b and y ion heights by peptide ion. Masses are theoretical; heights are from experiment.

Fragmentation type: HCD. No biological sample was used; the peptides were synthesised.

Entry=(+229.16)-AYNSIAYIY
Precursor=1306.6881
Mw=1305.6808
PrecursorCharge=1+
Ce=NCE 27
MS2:
301.21: 40 [b1] / 464.27: 70 [b2] / 578.31: 100 [b3] / 665.35: 220 [b4] / 778.43: 509 [b5] / 849.47: 739 [b6] / 1012.53: 999 [b7] / 1125.61: 929 [b8]

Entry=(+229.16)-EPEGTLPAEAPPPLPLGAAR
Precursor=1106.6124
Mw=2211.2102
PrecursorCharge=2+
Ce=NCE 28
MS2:
175.12: 80 [y1] / 246.16: 20 [y2] / 359.21: 909 [b1] / 584.35: 160 [y6] / 585.31: 240 [b3] / 642.33: 90 [b4] / 678.89: 50 [y14(2+)] / 743.38: 230 [b5] / 794.49: 30 [y8] / 856.46: 909 [b6] /
891.54: 170 [y9] / 927.51: 589 [y19(2+)] / 953.51: 30 [b7] / 988.59: 999 [y10] / 1024.55: 40 [b8] / 1059.63: 410 [y11] / 1153.59: 360 [b9] / 1188.67: 90 [y12] / 1224.63: 699 [b10] / 1321.68: 90 [b11] /
1356.76: 959 [y14] / 1469.85: 100 [y15] / 1627.92: 110 [y17] / 1854.01: 150 [y19]

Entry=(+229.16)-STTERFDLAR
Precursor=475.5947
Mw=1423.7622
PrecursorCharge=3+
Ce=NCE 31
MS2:
175.12: 240 [y1] / 246.16: 40 [y2] / 311.17: 20 [y5(2+)] / 317.20: 20 [b1] / 359.24: 270 [y3] / 389.22: 150 [y6(2+)] / 402.72: 110 [b5(2+)] / 418.25: 50 [b2] / 453.74: 20 [y7(2+)] / 476.26: 999 [b6(2+)] /
504.27: 10 [y8(2+)] / 519.30: 70 [b3] / 533.77: 430 [b7(2+)] / 554.79: 10 [y9(2+)] / 590.31: 130 [b8(2+)] / 621.34: 110 [y5] / 625.83: 180 [b9(2+)] / 648.34: 70 [b4]

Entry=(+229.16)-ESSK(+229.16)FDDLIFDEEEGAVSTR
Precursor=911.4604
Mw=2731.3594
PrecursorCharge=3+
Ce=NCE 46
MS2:
175.12: 340 [y1] / 276.17: 90 [y2] / 359.21: 260 [b1] / 363.20: 100 [y3] / 445.77: 40 [b4(2+)] / 446.24: 140 [b2] / 462.27: 60 [y4] / 519.31: 20 [b5(2+)] / 533.28: 100 [b3] / 576.82: 250 [b6(2+)] /
590.33: 300 [y6] / 634.33: 999 [b7(2+)] / 690.87: 170 [b8(2+)] / 719.37: 110 [y7] / 747.42: 90 [b9(2+)] / 848.41: 80 [y8] / 878.46: 40 [b11(2+)] / 977.45: 170 [y9] / 1092.48: 60 [y10] / 1239.55: 50 [y11] /
1267.66: 40 [b7] / 1465.72: 30 [y13]

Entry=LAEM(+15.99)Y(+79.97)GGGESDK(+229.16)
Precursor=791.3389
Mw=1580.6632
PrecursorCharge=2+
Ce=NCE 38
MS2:
185.13: 310 [b2] / 314.17: 260 [b3] / 376.28: 889 [y1] / 461.21: 90 [b4] / 491.30: 290 [y2] / 578.33: 709 [y3] / 634.76: 60 [y9(2+)] / 707.38: 230 [y4] / 764.40: 430 [y5] / 821.42: 549 [y6] /
878.44: 999 [y7] / 1121.47: 300 [y8]

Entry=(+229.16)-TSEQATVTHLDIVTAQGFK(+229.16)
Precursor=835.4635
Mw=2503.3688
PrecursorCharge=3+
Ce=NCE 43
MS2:
331.22: 230 [b1] / 376.28: 689 [y1] / 418.25: 220 [b2] / 523.34: 290 [y2] / 547.29: 719 [b3] / 580.37: 729 [y3] / 592.81: 150 [b9(2+)] / 649.35: 80 [b10(2+)] / 675.35: 999 [b4] / 706.86: 589 [b11(2+)] /
708.42: 250 [y4] / 746.39: 909 [b5] / 763.41: 30 [b12(2+)] / 779.46: 260 [y5] / 847.44: 999 [b6] / 880.51: 340 [y6] / 946.50: 410 [b7] / 979.58: 120 [y7] / 1047.55: 440 [b8] / 1092.66: 30 [y8] /
1207.69: 50 [y9] / 1320.77: 20 [y10]

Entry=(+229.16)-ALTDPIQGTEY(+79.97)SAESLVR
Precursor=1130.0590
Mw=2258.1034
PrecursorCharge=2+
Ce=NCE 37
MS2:
175.12: 230 [y1] / 274.19: 40 [y2] / 301.21: 370 [b1] / 387.27: 30 [y3] / 414.29: 270 [b2] / 474.30: 180 [y4] / 515.34: 130 [b3] / 603.35: 30 [y5] / 630.37: 999 [b4] / 674.38: 30 [y6] /
727.42: 40 [b5] / 761.42: 30 [y7] / 840.50: 100 [b6] / 968.56: 60 [b7] / 1004.44: 40 [y8] / 1025.58: 10 [b8] / 1126.63: 10 [b9] / 1234.54: 20 [y10] / 1291.56: 50 [y11] / 1629.75: 150 [y14]

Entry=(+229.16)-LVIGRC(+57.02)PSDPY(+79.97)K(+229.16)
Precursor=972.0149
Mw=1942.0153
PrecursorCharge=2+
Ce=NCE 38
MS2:
343.25: 220 [b1] / 376.28: 270 [y1] / 442.32: 230 [b2] / 555.41: 120 [b3] / 612.43: 40 [b4] / 614.34: 220 [b9(2+)] / 619.31: 30 [y2] / 694.82: 10 [y9(2+)] / 716.36: 999 [y3] / 768.53: 80 [b5] /
831.39: 20 [y4] / 928.56: 30 [b6] / 1015.47: 30 [y6] / 1112.64: 20 [b8] / 1227.67: 539 [b9]